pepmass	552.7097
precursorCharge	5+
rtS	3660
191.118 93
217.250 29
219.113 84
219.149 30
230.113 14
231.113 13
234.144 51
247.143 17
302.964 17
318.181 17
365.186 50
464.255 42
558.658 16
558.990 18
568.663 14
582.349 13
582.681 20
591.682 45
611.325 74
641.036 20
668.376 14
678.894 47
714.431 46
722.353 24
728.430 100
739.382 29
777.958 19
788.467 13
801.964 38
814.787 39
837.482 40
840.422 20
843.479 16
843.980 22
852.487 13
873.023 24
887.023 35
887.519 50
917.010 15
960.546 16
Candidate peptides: {"AFVPAKRPIAARPSPGGVFTQFVMSK": "90%"}
Modifications: none
Calculated monoisotopic mass: 2758.5105 Da
Backbone bonds with an ion: 10 of 25
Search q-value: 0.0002
From protein: MAX gene-associated protein (MGA, Q8IWI9)
Residues: 1520-1545
Organism: Homo sapiens
Measured neutral mass: 2758.512 Da
Stretches of unproven order: A1-F2, P4-G17, S25-K26
Peak identities: 191.118 a(2); 219.113 b(2); 611.325 y(5); 234.144 y(2); 365.186 y(3); 887.519 b(18)^2 13C; 591.682 b(18)^3; 464.255 y(4); 837.482 b(17)^2; 814.787 y(23)^3; 887.023 b(18)^2; 219.149 internal FV-CO; 739.382 y(6); 722.353 y(6)-NH3; 840.422 y(7); 558.990 b(17)^3 13C; 247.143 internal FV; 318.181 b(3); 960.546 b(19)^2; 558.658 b(17)^3; 230.113 internal TQ

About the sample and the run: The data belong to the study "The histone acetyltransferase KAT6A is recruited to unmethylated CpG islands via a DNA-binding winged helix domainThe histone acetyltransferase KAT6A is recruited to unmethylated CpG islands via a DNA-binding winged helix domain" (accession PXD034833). Organism(s): Homo sapiens. Sample details: strain: HEK293; material: cells; extract: FLAG immunoprecipitation. Cleaved with trypsin. Acquired on Q Exactive HF with HCD.